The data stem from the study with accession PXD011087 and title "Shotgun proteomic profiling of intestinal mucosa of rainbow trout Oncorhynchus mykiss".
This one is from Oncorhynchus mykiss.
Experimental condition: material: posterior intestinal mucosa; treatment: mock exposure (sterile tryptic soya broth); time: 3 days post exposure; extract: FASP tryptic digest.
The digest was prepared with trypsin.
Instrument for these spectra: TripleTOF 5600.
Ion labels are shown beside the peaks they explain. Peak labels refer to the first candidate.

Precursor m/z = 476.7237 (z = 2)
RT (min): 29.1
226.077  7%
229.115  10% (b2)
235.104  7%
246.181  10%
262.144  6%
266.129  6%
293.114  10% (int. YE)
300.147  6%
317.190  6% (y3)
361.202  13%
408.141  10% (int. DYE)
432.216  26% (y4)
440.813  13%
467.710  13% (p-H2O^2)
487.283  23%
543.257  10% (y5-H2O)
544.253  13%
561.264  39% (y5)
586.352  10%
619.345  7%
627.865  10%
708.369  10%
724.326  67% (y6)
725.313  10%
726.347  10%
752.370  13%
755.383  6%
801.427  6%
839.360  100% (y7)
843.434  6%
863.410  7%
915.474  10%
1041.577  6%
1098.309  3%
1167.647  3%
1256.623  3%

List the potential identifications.
1. IDYEDAAR | 99%

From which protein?
Guanine nucleotide-binding protein G(i) subunit alpha-2 (LOC110494281, A0A8C7WLQ7), residues 101 to 108; it is shared, with other genes numbering 1.